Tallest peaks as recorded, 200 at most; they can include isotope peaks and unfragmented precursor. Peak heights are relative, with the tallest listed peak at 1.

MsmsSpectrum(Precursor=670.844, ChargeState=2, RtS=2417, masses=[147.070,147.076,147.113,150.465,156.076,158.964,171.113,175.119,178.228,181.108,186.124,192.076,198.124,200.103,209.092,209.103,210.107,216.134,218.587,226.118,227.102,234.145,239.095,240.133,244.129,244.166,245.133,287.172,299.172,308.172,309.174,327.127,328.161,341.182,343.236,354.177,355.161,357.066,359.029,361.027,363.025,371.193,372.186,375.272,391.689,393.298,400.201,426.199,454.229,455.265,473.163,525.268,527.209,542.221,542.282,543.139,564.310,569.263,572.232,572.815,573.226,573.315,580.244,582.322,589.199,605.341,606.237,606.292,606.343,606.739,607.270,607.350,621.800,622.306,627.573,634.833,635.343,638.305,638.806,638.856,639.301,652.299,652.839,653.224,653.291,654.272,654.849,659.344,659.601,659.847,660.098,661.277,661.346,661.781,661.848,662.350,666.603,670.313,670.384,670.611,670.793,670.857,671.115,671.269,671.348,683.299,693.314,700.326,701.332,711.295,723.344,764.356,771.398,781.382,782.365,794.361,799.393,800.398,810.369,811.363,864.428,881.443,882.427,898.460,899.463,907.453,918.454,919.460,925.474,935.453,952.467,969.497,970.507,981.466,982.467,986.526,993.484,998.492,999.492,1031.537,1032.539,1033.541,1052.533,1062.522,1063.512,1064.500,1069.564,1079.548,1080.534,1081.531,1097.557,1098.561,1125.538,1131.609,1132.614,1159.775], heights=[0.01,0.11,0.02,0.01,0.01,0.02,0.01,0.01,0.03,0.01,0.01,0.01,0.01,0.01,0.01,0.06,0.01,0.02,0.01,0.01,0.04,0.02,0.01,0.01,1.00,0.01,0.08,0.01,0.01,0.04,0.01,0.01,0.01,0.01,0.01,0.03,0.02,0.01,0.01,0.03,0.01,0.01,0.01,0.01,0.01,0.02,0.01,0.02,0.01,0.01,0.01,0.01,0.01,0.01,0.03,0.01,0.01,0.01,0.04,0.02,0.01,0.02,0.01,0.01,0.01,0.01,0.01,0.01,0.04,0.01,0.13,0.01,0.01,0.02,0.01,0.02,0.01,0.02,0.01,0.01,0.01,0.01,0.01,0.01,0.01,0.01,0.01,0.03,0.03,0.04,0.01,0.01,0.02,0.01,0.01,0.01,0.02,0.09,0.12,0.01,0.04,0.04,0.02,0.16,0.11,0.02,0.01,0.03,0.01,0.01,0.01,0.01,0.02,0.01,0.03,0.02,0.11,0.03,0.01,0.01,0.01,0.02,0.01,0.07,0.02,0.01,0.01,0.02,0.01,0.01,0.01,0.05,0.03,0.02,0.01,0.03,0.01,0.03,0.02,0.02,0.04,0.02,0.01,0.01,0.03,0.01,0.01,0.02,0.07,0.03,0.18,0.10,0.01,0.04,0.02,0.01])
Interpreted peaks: y1 +Q (147.076); y2 +P (244.129); y3 +Q (372.186); y9 (998.492); b6 (700.326); b7 +V (799.393); b7++ (400.201); b8 +V (898.460); b9 +A (969.497); b10 +Q (1097.557); y2-H2O (226.118); y2-NH3 (227.102); y3-H2O (354.177); y3-NH3 (355.161); y4-NH3 (426.199); y5-NH3 (525.268); y9-NH3 (981.466); b4-H2O (454.229); b6-NH3 (683.299); b7-H2O (781.382); b7-NH3 (782.365); b7-NH3++ (391.689); b8-NH3 (881.443); b9-NH3 (952.467); b10-H2O (1079.548); b10-NH3 (1080.534); a7 (771.398); a10 (1069.564); internal VA (171.113); internal AQ (200.103); internal VAQ (299.172); internal NNV (328.161); internal DENN (473.163); y2 isotope (245.133); b6 isotope (701.332); b7 isotope (800.398); b8 isotope (899.463); b9 isotope (970.507); y9-NH3 isotope (982.467); y9 isotope (999.492); b10-NH3 isotope (1081.531); b10 isotope (1098.561)
Call: VKDENNVVAQPQ
Conf.: 99%
Modified residues: none
Molecular formula: C56H93N17O21
Calculated mass: 1339.6732 Da
Matched intensity: 53%
Source protein: Zinc-alpha-2-glycoprotein (Azgp1, Q64726)
Position in protein: 296-307
Taxon: Mus musculus
Observed mass: 1339.673 Da
Order not fixed by the main ion series: V1-D3, E4-N6

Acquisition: The sample was taken from Mus musculus. Experimental condition: strain: TSGFP trophoblast stem cell line; material: trophoblast stem cells; genotype: Tbl1x-3xFlag overexpression; treatment: PD0325901; dose: 3 µM; extract: anti-FLAG co-immunoprecipitation of nuclear extract, on-bead digest; method: Orbitrap Fusion Lumos. Cleavage enzyme: trypsin. Fragmented using HCD.